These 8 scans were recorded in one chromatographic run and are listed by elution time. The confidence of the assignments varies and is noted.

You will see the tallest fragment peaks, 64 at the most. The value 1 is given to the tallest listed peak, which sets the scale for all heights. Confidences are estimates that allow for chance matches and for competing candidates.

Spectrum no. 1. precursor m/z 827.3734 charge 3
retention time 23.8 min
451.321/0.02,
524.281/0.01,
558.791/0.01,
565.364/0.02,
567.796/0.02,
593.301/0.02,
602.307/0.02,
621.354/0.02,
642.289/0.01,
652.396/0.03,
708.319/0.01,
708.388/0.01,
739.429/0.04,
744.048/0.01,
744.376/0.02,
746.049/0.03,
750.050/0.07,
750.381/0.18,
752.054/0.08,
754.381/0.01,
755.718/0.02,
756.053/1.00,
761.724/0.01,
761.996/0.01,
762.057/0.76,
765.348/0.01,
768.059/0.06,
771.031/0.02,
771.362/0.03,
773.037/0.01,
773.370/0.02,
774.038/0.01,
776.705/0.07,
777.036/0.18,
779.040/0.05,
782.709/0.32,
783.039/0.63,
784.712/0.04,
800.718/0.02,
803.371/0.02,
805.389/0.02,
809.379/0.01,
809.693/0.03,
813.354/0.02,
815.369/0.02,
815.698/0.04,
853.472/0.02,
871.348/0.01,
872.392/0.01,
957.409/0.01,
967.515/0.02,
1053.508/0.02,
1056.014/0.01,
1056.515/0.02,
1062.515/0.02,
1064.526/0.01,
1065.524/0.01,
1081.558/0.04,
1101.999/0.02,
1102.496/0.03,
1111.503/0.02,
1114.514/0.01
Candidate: [TMTpro]-TNTSS[Phospho]RNSS[Phospho]NNNSSNK[TMTpro]
Estimated probability: 0.75
Alternative assignments: [TMTpro]-TNTSS[Phospho]RNS[Phospho]SNNNSSNK[TMTpro] (0.10)
The doubt is over which residue is modified.
From protein: SNF2 helicase, putative (PF3D7_0624600, C6KT82)
Organism: Plasmodium falciparum
What each peak is (top candidate):
451.321/0.02 y1,
524.281/0.01 b7-H3PO4++,
558.791/0.01 n/a,
565.364/0.02 y2,
567.796/0.02 b8-H3PO4++,
593.301/0.02 n/a,
602.307/0.02 n/a,
621.354/0.02 b3,
642.289/0.01 n/a,
652.396/0.03 y3,
708.319/0.01 b10-H3PO4++,
708.388/0.01 b4,
739.429/0.04 y4,
744.048/0.01 n/a,
744.376/0.02 n/a,
746.049/0.03 n/a,
750.050/0.07 n/a,
750.381/0.18 n/a,
752.054/0.08 n/a,
754.381/0.01 y11-H3PO4++,
755.718/0.02 n/a,
756.053/1.00 n/a,
761.724/0.01 n/a,
761.996/0.01 n/a,
762.057/0.76 n/a,
765.348/0.01 n/a,
768.059/0.06 n/a,
771.031/0.02 n/a,
771.362/0.03 n/a,
773.037/0.01 n/a,
773.370/0.02 n/a,
774.038/0.01 n/a,
776.705/0.07 n/a,
777.036/0.18 n/a,
779.040/0.05 n/a,
782.709/0.32 n/a,
783.039/0.63 n/a,
784.712/0.04 n/a,
800.718/0.02 n/a,
803.371/0.02 y11++,
805.389/0.02 n/a,
809.379/0.01 n/a,
809.693/0.03 n/a,
813.354/0.02 n/a,
815.369/0.02 n/a,
815.698/0.04 n/a,
853.472/0.02 y5,
871.348/0.01 b12++,
872.392/0.01 n/a,
957.409/0.01 n/a,
967.515/0.02 y6,
1053.508/0.02 n/a,
1056.014/0.01 n/a,
1056.515/0.02 n/a,
1062.515/0.02 n/a,
1064.526/0.01 y7-NH3,
1065.524/0.01 y7-NH3 isotope,
1081.558/0.04 y7,
1101.999/0.02 n/a,
1102.496/0.03 n/a,
1111.503/0.02 n/a,
1114.514/0.01 n/a

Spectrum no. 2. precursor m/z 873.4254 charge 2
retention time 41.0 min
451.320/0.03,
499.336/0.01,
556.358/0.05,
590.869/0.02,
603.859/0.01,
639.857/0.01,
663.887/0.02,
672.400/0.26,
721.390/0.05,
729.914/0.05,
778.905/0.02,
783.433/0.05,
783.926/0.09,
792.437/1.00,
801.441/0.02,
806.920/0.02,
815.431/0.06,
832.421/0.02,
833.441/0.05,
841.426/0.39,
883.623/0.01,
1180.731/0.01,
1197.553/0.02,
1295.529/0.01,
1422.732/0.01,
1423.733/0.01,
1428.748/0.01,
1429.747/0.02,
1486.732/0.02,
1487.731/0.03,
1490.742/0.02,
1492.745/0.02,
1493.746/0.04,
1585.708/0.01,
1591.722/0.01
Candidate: [Acetyl]-M[Oxidation]DYS[Phospho]NNK[TMTpro]K[TMTpro]
Estimated probability: 0.99
PTMs: acetylation on the N-terminus, oxidation on M1, phosphorylation on S4, a TMTpro tag on K7 and a TMTpro tag on K8
Chemical formula: C59[13C]14H119N14[15N]4O26PS
Bonds covered: 6 of 7
From protein: Serine/threonine protein kinase, putative (PF3D7_1145200, Q8IHR5)
Organism: Plasmodium falciparum
What each peak is:
451.320/0.03 y1,
499.336/0.01 n/a,
556.358/0.05 y4++,
590.869/0.02 y5-H3PO4++,
603.859/0.01 n/a,
639.857/0.01 y5++,
663.887/0.02 n/a,
672.400/0.26 y6-H3PO4++,
721.390/0.05 y6++,
729.914/0.05 y7-H3PO4++,
778.905/0.02 y7++,
783.433/0.05 n/a,
783.926/0.09 n/a,
792.437/1.00 n/a,
801.441/0.02 n/a,
806.920/0.02 n/a,
815.431/0.06 n/a,
832.421/0.02 n/a,
833.441/0.05 n/a,
841.426/0.39 p-CH4SO++,
883.623/0.01 y2,
1180.731/0.01 y5-H3PO4,
1197.553/0.02 b7-H3PO4,
1295.529/0.01 b7,
1422.732/0.01 n/a,
1423.733/0.01 n/a,
1428.748/0.01 n/a,
1429.747/0.02 n/a,
1486.732/0.02 n/a,
1487.731/0.03 n/a,
1490.742/0.02 n/a,
1492.745/0.02 n/a,
1493.746/0.04 n/a,
1585.708/0.01 n/a,
1591.722/0.01 n/a

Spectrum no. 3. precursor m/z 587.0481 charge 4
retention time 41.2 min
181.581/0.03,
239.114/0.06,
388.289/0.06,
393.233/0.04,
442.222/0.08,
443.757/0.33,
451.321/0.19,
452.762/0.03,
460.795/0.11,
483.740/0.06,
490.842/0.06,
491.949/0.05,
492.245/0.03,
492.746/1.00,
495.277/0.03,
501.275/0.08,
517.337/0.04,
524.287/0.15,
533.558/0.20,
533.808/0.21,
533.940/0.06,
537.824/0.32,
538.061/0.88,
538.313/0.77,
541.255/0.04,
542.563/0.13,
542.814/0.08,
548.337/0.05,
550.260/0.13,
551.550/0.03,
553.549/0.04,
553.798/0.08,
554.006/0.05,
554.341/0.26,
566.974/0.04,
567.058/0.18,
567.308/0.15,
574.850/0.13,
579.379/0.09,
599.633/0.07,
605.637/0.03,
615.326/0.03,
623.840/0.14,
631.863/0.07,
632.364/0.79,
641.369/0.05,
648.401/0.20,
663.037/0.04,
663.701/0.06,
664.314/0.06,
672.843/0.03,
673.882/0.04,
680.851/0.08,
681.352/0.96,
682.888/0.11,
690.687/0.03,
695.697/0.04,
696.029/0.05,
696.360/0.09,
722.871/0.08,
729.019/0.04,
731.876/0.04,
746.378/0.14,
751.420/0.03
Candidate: [TMTpro]-K[TMTpro]NS[Phospho]IDDTHS[Phospho]QK[TMTpro]
Estimated probability: 0.99
PTMs: a TMTpro tag on the N-terminus, a TMTpro tag on K1, phosphorylation on S3, phosphorylation on S9 and a TMTpro tag on K11
Chemical formula: C75[13C]21H162N20[15N]6O36P2
Bonds covered: 7 of 10
From protein: Protein phosphatase PPM6, putative (PF3D7_1309200, Q8IEM2)
Organism: Plasmodium falciparum
What each peak is:
181.581/0.03 n/a,
239.114/0.06 int TH,
388.289/0.06 n/a,
393.233/0.04 y4-H3PO4++,
442.222/0.08 y4++,
443.757/0.33 y5-H3PO4++,
451.321/0.19 y1,
452.762/0.03 n/a,
460.795/0.11 b3-H3PO4++,
483.740/0.06 y5-H2O++,
490.842/0.06 n/a,
491.949/0.05 n/a,
492.245/0.03 n/a,
492.746/1.00 y5++,
495.277/0.03 n/a,
501.275/0.08 b3-NH3++,
517.337/0.04 b4-H3PO4++,
524.287/0.15 n/a,
533.558/0.20 n/a,
533.808/0.21 n/a,
533.940/0.06 b8+++,
537.824/0.32 n/a,
538.061/0.88 n/a,
538.313/0.77 n/a,
541.255/0.04 y6-H2O++,
542.563/0.13 n/a,
542.814/0.08 n/a,
548.337/0.05 n/a,
550.260/0.13 y6++,
551.550/0.03 n/a,
553.549/0.04 n/a,
553.798/0.08 n/a,
554.006/0.05 n/a,
554.341/0.26 n/a,
566.974/0.04 n/a,
567.058/0.18 n/a,
567.308/0.15 n/a,
574.850/0.13 b5-H3PO4++,
579.379/0.09 y2,
599.633/0.07 n/a,
605.637/0.03 n/a,
615.326/0.03 b5-NH3++,
623.840/0.14 b5++,
631.863/0.07 n/a,
632.364/0.79 b6-H3PO4++,
641.369/0.05 n/a,
648.401/0.20 y3-H3PO4,
663.037/0.04 n/a,
663.701/0.06 n/a,
664.314/0.06 y8++,
672.843/0.03 b6-NH3++,
673.882/0.04 n/a,
680.851/0.08 n/a,
681.352/0.96 b6++,
682.888/0.11 b7-H3PO4++,
690.687/0.03 n/a,
695.697/0.04 n/a,
696.029/0.05 n/a,
696.360/0.09 n/a,
722.871/0.08 b7-H2O++,
729.019/0.04 n/a,
731.876/0.04 b7++,
746.378/0.14 y3,
751.420/0.03 b8-H3PO4++

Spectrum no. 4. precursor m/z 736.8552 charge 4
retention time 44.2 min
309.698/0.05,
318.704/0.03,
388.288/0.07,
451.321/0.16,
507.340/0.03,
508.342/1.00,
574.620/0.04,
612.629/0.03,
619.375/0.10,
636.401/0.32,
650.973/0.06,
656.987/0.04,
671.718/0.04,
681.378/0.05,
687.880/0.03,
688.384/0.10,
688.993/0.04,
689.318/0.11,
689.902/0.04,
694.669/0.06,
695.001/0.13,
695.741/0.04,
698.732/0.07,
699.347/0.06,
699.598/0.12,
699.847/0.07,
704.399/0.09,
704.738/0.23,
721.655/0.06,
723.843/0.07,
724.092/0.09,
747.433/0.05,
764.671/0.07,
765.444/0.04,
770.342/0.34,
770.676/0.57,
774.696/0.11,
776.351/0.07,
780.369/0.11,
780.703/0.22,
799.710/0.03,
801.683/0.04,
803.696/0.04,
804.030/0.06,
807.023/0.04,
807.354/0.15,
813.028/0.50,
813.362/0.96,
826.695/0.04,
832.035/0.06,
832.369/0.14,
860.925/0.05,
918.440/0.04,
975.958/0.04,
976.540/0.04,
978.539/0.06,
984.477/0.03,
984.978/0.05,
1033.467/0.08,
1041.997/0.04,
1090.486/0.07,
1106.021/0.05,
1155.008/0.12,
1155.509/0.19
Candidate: [TMTpro]-K[TMTpro]RVSS[Phospho]DDEDDDDNEQGK[TMTpro]
Estimated probability: 0.55
Alternative assignments: [TMTpro]-K[TMTpro]RVS[Phospho]SDDEDDDDNEQGK[TMTpro] (0.40)
The doubt is over which residue is modified.
From protein: Translocation protein SEC63, putative (PF3D7_1318800, Q8IEC8)
Organism: Plasmodium falciparum
What each peak is (top candidate):
309.698/0.05 n/a,
318.704/0.03 y3++,
388.288/0.07 n/a,
451.321/0.16 y1,
507.340/0.03 n/a,
508.342/1.00 y2,
574.620/0.04 n/a,
612.629/0.03 b10+++,
619.375/0.10 y3-NH3,
636.401/0.32 y3,
650.973/0.06 b11+++,
656.987/0.04 n/a,
671.718/0.04 n/a,
681.378/0.05 b6++,
687.880/0.03 n/a,
688.384/0.10 n/a,
688.993/0.04 n/a,
689.318/0.11 b12+++,
689.902/0.04 b7-H3PO4++,
694.669/0.06 n/a,
695.001/0.13 n/a,
695.741/0.04 n/a,
698.732/0.07 n/a,
699.347/0.06 n/a,
699.598/0.12 n/a,
699.847/0.07 n/a,
704.399/0.09 n/a,
704.738/0.23 n/a,
721.655/0.06 n/a,
723.843/0.07 n/a,
724.092/0.09 n/a,
747.433/0.05 y4-H2O,
764.671/0.07 n/a,
765.444/0.04 y4,
770.342/0.34 b14+++,
770.676/0.57 b14+++ isotope,
774.696/0.11 n/a,
776.351/0.07 n/a,
780.369/0.11 n/a,
780.703/0.22 n/a,
799.710/0.03 n/a,
801.683/0.04 n/a,
803.696/0.04 n/a,
804.030/0.06 n/a,
807.023/0.04 n/a,
807.354/0.15 n/a,
813.028/0.50 b15+++,
813.362/0.96 b15+++ isotope,
826.695/0.04 n/a,
832.035/0.06 b16+++,
832.369/0.14 b16+++ isotope,
860.925/0.05 b9++,
918.440/0.04 b10++,
975.958/0.04 b11++,
976.540/0.04 n/a,
978.539/0.06 n/a,
984.477/0.03 b12-H3PO4++,
984.978/0.05 b12-H3PO4++ isotope,
1033.467/0.08 b12++,
1041.997/0.04 n/a,
1090.486/0.07 b13++,
1106.021/0.05 b14-H3PO4++,
1155.008/0.12 b14++,
1155.509/0.19 b14++ isotope

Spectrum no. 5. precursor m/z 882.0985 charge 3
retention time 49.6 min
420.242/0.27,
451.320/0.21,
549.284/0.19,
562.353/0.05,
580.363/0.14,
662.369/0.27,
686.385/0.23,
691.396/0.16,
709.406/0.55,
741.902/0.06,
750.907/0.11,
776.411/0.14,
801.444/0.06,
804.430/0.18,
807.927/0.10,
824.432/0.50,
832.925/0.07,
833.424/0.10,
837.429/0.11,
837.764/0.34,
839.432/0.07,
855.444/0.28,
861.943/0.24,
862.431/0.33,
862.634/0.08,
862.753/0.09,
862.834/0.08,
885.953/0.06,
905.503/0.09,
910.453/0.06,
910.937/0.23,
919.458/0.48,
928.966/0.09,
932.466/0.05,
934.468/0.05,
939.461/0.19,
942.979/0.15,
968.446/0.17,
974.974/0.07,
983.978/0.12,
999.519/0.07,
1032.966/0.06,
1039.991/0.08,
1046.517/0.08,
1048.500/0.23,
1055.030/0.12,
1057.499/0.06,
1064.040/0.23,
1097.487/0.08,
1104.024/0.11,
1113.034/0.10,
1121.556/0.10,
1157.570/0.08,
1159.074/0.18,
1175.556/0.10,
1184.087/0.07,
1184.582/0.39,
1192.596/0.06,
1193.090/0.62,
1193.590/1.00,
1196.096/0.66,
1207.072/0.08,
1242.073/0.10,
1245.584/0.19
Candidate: [TMTpro]-DEINSS[Phospho]NEK[TMTpro]DDEEK[TMTpro]
Estimated probability: 0.55
Alternative assignments: [TMTpro]-DEINS[Phospho]SNEK[TMTpro]DDEEK[TMTpro] (0.45)
The doubt is over which residue is modified.
From protein: Serine/threonine-protein phosphatase (PF3D7_1018200, C6S3C9)
Organism: Plasmodium falciparum
What each peak is (top candidate):
420.242/0.27 b1,
451.320/0.21 y1,
549.284/0.19 b2,
562.353/0.05 y2-H2O,
580.363/0.14 y2,
662.369/0.27 b3,
686.385/0.23 y6++,
691.396/0.16 y3-H2O,
709.406/0.55 y3,
741.902/0.06 y7-H2O++,
750.907/0.11 y7++,
776.411/0.14 b4,
801.444/0.06 n/a,
804.430/0.18 b9-H3PO4++,
807.927/0.10 y8++,
824.432/0.50 y4,
832.925/0.07 n/a,
833.424/0.10 n/a,
837.429/0.11 n/a,
837.764/0.34 n/a,
839.432/0.07 n/a,
855.444/0.28 n/a,
861.943/0.24 b10-H3PO4++,
862.431/0.33 n/a,
862.634/0.08 n/a,
862.753/0.09 n/a,
862.834/0.08 n/a,
885.953/0.06 y10-H3PO4++,
905.503/0.09 n/a,
910.453/0.06 n/a,
910.937/0.23 b10++,
919.458/0.48 b11-H3PO4++,
928.966/0.09 n/a,
932.466/0.05 b6-H3PO4,
934.468/0.05 n/a,
939.461/0.19 y5,
942.979/0.15 y11-H3PO4++,
968.446/0.17 b11++,
974.974/0.07 n/a,
983.978/0.12 b12-H3PO4++,
999.519/0.07 y12-H3PO4++,
1032.966/0.06 b12++,
1039.991/0.08 y12-NH3++,
1046.517/0.08 b7-H3PO4,
1048.500/0.23 y12++,
1055.030/0.12 n/a,
1057.499/0.06 n/a,
1064.040/0.23 y13-H3PO4++,
1097.487/0.08 b13++,
1104.024/0.11 y13-H2O++,
1113.034/0.10 y13++,
1121.556/0.10 n/a,
1157.570/0.08 n/a,
1159.074/0.18 n/a,
1175.556/0.10 b8-H3PO4,
1184.087/0.07 n/a,
1184.582/0.39 n/a,
1192.596/0.06 n/a,
1193.090/0.62 n/a,
1193.590/1.00 n/a,
1196.096/0.66 n/a,
1207.072/0.08 n/a,
1242.073/0.10 n/a,
1245.584/0.19 n/a

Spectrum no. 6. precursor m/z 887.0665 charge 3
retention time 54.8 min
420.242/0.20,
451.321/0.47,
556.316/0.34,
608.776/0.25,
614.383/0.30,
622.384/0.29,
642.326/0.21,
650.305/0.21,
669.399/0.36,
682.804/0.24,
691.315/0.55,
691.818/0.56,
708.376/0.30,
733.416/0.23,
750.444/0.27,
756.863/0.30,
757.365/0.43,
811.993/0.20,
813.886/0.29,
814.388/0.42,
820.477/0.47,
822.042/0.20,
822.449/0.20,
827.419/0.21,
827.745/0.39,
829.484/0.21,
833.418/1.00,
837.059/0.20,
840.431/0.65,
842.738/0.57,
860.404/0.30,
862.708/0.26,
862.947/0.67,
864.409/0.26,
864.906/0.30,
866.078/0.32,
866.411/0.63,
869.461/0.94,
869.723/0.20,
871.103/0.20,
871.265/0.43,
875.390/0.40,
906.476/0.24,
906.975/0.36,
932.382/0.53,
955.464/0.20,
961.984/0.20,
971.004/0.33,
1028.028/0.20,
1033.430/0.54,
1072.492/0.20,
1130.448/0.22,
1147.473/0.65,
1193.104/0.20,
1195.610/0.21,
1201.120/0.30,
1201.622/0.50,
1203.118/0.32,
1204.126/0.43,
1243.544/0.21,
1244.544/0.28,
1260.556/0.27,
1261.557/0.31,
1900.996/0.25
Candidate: [TMTpro]-NHINS[Phospho]NTSFLNTGNDENNNR
Estimated probability: 0.40
Alternative assignments: [TMTpro]-NHINSNTS[Phospho]FLNTGNDENNNR (0.30); [TMTpro]-NHINSNT[Phospho]SFLNTGNDENNNR (0.20)
The doubt is over which residue is modified.
From protein: Eukaryotic translation initiation factor subunit eIF2A, putative (PF3D7_1019000, Q8IJL2)
Organism: Plasmodium falciparum
What each peak is (top candidate):
420.242/0.20 n/a,
451.321/0.47 n/a,
556.316/0.34 b2,
608.776/0.25 n/a,
614.383/0.30 n/a,
622.384/0.29 n/a,
642.326/0.21 n/a,
650.305/0.21 n/a,
669.399/0.36 b3,
682.804/0.24 n/a,
691.315/0.55 b9-H2O++,
691.818/0.56 b9-H2O++ isotope,
708.376/0.30 n/a,
733.416/0.23 n/a,
750.444/0.27 n/a,
756.863/0.30 b10++,
757.365/0.43 b10++ isotope,
811.993/0.20 n/a,
813.886/0.29 b11++,
814.388/0.42 b11++ isotope,
820.477/0.47 n/a,
822.042/0.20 n/a,
822.449/0.20 n/a,
827.419/0.21 n/a,
827.745/0.39 n/a,
829.484/0.21 n/a,
833.418/1.00 n/a,
837.059/0.20 n/a,
840.431/0.65 n/a,
842.738/0.57 n/a,
860.404/0.30 n/a,
862.708/0.26 n/a,
862.947/0.67 n/a,
864.409/0.26 b12++,
864.906/0.30 b12++ isotope,
866.078/0.32 n/a,
866.411/0.63 n/a,
869.461/0.94 n/a,
869.723/0.20 n/a,
871.103/0.20 n/a,
871.265/0.43 n/a,
875.390/0.40 n/a,
906.476/0.24 n/a,
906.975/0.36 n/a,
932.382/0.53 y8,
955.464/0.20 n/a,
961.984/0.20 n/a,
971.004/0.33 n/a,
1028.028/0.20 n/a,
1033.430/0.54 y9,
1072.492/0.20 n/a,
1130.448/0.22 y10-NH3,
1147.473/0.65 y10,
1193.104/0.20 n/a,
1195.610/0.21 n/a,
1201.120/0.30 n/a,
1201.622/0.50 n/a,
1203.118/0.32 n/a,
1204.126/0.43 n/a,
1243.544/0.21 n/a,
1244.544/0.28 n/a,
1260.556/0.27 y11,
1261.557/0.31 y11 isotope,
1900.996/0.25 n/a

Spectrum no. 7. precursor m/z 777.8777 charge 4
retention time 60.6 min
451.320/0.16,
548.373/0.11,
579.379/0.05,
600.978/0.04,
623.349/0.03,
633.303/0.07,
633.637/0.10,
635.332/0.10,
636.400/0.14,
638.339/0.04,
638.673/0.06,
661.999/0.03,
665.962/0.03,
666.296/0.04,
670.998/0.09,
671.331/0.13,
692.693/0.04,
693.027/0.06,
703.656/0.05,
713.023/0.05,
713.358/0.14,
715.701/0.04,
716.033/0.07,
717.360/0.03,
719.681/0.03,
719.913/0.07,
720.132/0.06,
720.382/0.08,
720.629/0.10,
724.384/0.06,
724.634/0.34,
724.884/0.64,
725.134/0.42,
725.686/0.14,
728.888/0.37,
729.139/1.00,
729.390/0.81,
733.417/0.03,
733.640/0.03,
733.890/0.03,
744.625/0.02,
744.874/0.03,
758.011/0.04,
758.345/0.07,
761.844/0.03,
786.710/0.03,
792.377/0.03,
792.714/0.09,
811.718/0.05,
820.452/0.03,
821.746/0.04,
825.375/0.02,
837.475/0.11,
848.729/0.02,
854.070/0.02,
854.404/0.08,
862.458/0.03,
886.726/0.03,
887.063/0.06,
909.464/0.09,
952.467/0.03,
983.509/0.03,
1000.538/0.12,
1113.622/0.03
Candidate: [TMTpro]-TNDNLS[Phospho]DK[TMTpro]S[Phospho]HDIYSNGQK[TMTpro]
Estimated probability: 0.90
PTMs: a TMTpro tag on the N-terminus, phosphorylation on S6, a TMTpro tag on K8, phosphorylation on S9 and a TMTpro tag on K18
Chemical formula: C107[13C]21H207N29[15N]6O49P2
Bonds covered: 8 of 17
From protein: Uncharacterized protein (PF3D7_1114900, Q8IIL3)
Organism: Plasmodium falciparum
What each peak is:
451.320/0.16 y1,
548.373/0.11 n/a,
579.379/0.05 y2,
600.978/0.04 n/a,
623.349/0.03 n/a,
633.303/0.07 n/a,
633.637/0.10 n/a,
635.332/0.10 b3,
636.400/0.14 y3,
638.339/0.04 n/a,
638.673/0.06 n/a,
661.999/0.03 n/a,
665.962/0.03 b11+++,
666.296/0.04 b11+++ isotope,
670.998/0.09 n/a,
671.331/0.13 n/a,
692.693/0.04 n/a,
693.027/0.06 n/a,
703.656/0.05 b12+++,
713.023/0.05 n/a,
713.358/0.14 n/a,
715.701/0.04 n/a,
716.033/0.07 n/a,
717.360/0.03 n/a,
719.681/0.03 n/a,
719.913/0.07 n/a,
720.132/0.06 n/a,
720.382/0.08 n/a,
720.629/0.10 n/a,
724.384/0.06 n/a,
724.634/0.34 n/a,
724.884/0.64 n/a,
725.134/0.42 n/a,
725.686/0.14 n/a,
728.888/0.37 n/a,
729.139/1.00 n/a,
729.390/0.81 n/a,
733.417/0.03 y4-NH3,
733.640/0.03 n/a,
733.890/0.03 n/a,
744.625/0.02 n/a,
744.874/0.03 n/a,
758.011/0.04 b13+++,
758.345/0.07 y10-NH3++,
761.844/0.03 n/a,
786.710/0.03 n/a,
792.377/0.03 n/a,
792.714/0.09 n/a,
811.718/0.05 n/a,
820.452/0.03 y5-NH3,
821.746/0.04 n/a,
825.375/0.02 n/a,
837.475/0.11 y5,
848.729/0.02 n/a,
854.070/0.02 n/a,
854.404/0.08 n/a,
862.458/0.03 b5,
886.726/0.03 b17+++,
887.063/0.06 b17+++ isotope,
909.464/0.09 n/a,
952.467/0.03 n/a,
983.509/0.03 y6-NH3,
1000.538/0.12 y6,
1113.622/0.03 y7

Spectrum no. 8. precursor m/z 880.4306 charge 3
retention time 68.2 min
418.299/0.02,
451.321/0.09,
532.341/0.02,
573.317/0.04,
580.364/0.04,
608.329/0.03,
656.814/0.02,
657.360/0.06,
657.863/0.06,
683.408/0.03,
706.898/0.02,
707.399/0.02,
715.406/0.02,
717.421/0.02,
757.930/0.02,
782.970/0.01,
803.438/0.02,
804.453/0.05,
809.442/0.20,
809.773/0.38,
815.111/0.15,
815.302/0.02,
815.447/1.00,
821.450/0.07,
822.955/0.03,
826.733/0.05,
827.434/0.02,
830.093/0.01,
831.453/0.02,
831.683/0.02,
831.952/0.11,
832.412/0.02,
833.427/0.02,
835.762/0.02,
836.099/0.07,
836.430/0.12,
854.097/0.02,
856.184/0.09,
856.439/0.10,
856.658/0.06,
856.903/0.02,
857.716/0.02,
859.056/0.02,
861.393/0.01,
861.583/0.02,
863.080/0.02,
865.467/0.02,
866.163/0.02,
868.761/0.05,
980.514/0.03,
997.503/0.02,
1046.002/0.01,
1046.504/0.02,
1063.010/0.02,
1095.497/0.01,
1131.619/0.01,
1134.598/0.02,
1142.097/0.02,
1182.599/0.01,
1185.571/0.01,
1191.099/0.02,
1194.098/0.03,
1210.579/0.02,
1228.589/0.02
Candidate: [TMTpro]-INNS[Phospho]NTTVVS[Phospho]NNISHEK[TMTpro]
Estimated probability: 0.60
Alternative assignments: [TMTpro]-INNSNT[Phospho]TVVS[Phospho]NNISHEK[TMTpro] (0.20); [TMTpro]-INNSNTT[Phospho]VVS[Phospho]NNISHEK[TMTpro] (0.05)
The doubt is over which residue is modified.
From protein: Uncharacterized protein (PF3D7_0724100, Q8IBL1)
Organism: Plasmodium falciparum
What each peak is (top candidate):
418.299/0.02 b1,
451.321/0.09 y1,
532.341/0.02 b2,
573.317/0.04 y7++,
580.364/0.04 y2,
608.329/0.03 n/a,
656.814/0.02 y8++,
657.360/0.06 y9-H3PO4++,
657.863/0.06 y9-H3PO4++ isotope,
683.408/0.03 n/a,
706.898/0.02 y10-H3PO4++,
707.399/0.02 y10-H3PO4++ isotope,
715.406/0.02 b4-H3PO4,
717.421/0.02 y3,
757.930/0.02 n/a,
782.970/0.01 n/a,
803.438/0.02 n/a,
804.453/0.05 y4,
809.442/0.20 n/a,
809.773/0.38 n/a,
815.111/0.15 n/a,
815.302/0.02 n/a,
815.447/1.00 n/a,
821.450/0.07 n/a,
822.955/0.03 n/a,
826.733/0.05 n/a,
827.434/0.02 n/a,
830.093/0.01 n/a,
831.453/0.02 n/a,
831.683/0.02 n/a,
831.952/0.11 n/a,
832.412/0.02 n/a,
833.427/0.02 n/a,
835.762/0.02 n/a,
836.099/0.07 n/a,
836.430/0.12 n/a,
854.097/0.02 n/a,
856.184/0.09 n/a,
856.439/0.10 n/a,
856.658/0.06 n/a,
856.903/0.02 n/a,
857.716/0.02 n/a,
859.056/0.02 n/a,
861.393/0.01 n/a,
861.583/0.02 n/a,
863.080/0.02 n/a,
865.467/0.02 n/a,
866.163/0.02 n/a,
868.761/0.05 n/a,
980.514/0.03 n/a,
997.503/0.02 n/a,
1046.002/0.01 b16-H3PO4++,
1046.504/0.02 b16-H3PO4++ isotope,
1063.010/0.02 n/a,
1095.497/0.01 n/a,
1131.619/0.01 n/a,
1134.598/0.02 n/a,
1142.097/0.02 n/a,
1182.599/0.01 n/a,
1185.571/0.01 n/a,
1191.099/0.02 n/a,
1194.098/0.03 n/a,
1210.579/0.02 b8-H2O,
1228.589/0.02 b8

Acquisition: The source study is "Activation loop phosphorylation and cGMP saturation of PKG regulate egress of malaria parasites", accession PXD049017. The specimen is from Plasmodium falciparum 3D7. The study examines how stimulation loop phosphorylation (T695) and cGMP binding regulate the Plasmodium falciparum cGMP-dependent protein kinase PKG during egress. Schizonts from a PKG-GFP control line and rapamycin-treated T695A and T695E mutant lines were synchronised with compound 2, released for 15 minutes, and profiled by TMTpro 18-plex phosphoproteomics. All conditions are mixed in each run. Recorded for this sample: strain: 3D7; material: schizonts; treatment: compound 2 for 2 h then washout for 15 min; extract: phosphopeptides (SMOAC TiO2 and Fe-NTA), high pH reversed-phase fraction; tmt mix: PKG-GFP control, pkg T695A and pkg T695E lines (rapamycin treated), 3 biological x 2 technical replicates; fraction: 4. Proteins were cut into peptides with trypsin. Instrument: Orbitrap Eclipse, CID.